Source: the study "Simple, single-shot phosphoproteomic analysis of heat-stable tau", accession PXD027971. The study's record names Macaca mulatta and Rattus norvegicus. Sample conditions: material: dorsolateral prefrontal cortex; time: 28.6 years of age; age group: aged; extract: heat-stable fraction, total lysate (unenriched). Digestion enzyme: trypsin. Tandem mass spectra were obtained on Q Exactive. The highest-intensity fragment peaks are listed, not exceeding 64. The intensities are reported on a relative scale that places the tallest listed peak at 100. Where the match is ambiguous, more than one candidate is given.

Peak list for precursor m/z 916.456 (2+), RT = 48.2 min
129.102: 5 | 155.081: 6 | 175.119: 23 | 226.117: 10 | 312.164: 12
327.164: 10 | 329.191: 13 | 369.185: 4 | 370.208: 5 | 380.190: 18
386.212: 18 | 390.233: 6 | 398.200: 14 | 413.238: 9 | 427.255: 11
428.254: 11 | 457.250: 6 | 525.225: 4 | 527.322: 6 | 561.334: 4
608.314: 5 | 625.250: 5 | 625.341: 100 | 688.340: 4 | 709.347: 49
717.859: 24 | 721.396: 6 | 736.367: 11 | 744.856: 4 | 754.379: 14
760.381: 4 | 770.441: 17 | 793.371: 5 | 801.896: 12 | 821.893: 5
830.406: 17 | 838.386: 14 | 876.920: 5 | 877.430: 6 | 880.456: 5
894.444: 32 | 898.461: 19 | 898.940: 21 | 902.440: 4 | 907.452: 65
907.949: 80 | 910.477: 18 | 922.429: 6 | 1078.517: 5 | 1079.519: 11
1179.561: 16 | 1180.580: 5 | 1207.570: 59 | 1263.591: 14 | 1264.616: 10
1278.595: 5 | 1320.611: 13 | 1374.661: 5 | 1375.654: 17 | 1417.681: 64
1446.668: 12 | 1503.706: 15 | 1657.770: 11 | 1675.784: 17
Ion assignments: 175.12 = y1; 329.19 = y3; 386.21 = y4; 457.25 = y5; 625.34 = y7; 754.38 = y8; 910.48 = y9; 717.86 = y15^2; 801.90 = y17^2; 830.41 = y18^2; 327.16 = b4; 398.20 = b5; 736.37 = b9; 793.37 = b10; 922.43 = b11; 1078.52 = b12; 1207.57 = b13; 1375.65 = b15; 688.34 = b15^2; 1446.67 = b16; 1503.71 = b17; 1657.77 = b19; 312.16 = y3-NH3; 369.19 = y4-NH3; 608.31 = y7-NH3; 1079.52 = y11-NH3; 1263.59 = y13-NH3; 1320.61 = y14-NH3; 1417.68 = y15-NH3; 709.35 = y15-NH3^2; 744.86 = y16-NH3^2; 821.89 = y18-NH3^2; 155.08 = b2-H2O; 380.19 = b5-H2O; 370.21 = a5; 1179.56 = a13; 907.45 = precursor-H2O^2; 907.95 = precursor-NH3^2; 226.12 = int. GPA; 525.23 = int. PGPSGE
Call: ATGPAPGPSGEREPAAGPGR
Confidence: 99%
Modified residues: none
Chemical formula: C76H122N26O27
Calculated mass: 1830.8973 Da
Bonds covered: 13 of 19
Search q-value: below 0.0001
Protein match: Microtubule associated protein 6 (MAP6, A0A5F8AFI8)
Species: Macaca mulatta
Order taken from the database: A1-T2, P6-S9, P14-A15, P18-G19